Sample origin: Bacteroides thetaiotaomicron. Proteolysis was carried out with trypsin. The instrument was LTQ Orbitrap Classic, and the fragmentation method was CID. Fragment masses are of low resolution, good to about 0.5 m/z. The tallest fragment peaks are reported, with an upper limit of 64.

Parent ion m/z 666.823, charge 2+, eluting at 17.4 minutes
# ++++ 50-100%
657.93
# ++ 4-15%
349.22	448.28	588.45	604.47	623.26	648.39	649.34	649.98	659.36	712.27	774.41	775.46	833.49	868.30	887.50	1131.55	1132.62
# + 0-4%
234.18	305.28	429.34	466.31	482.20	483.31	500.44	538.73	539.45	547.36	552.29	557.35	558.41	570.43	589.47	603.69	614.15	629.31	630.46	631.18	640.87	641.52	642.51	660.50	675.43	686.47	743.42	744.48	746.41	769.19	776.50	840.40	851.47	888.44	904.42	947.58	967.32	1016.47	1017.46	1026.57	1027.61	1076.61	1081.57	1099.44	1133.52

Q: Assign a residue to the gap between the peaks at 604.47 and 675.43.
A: Observed difference: 70.96. Matching residue: alanine (A). Residue mass: 71.04.

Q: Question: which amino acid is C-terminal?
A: K = lysine.

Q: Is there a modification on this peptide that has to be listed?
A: No, there is none to report.

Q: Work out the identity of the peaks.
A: 234.18 -> y2 +SK, 349.22 -> y3 +D, 448.28 -> y4 +V, 547.36 -> y5 +V, 604.47 -> y6 +G, 675.43 -> y7 +A, 746.41 -> y8 +A, 833.49 -> y9 +S, 1099.44 -> b11, 712.27 -> b7-NH3, 868.30 -> b9-NH3, 1081.57 -> b11-H2O, 657.93 -> p-H2O 2+

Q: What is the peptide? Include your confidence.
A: QQENSAAGVVDSK (confident)

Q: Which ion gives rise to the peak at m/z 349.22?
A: The ion y3 gives the peak at m/z 349.22; it corresponds to the last 3 residues (DSK), charge 1+.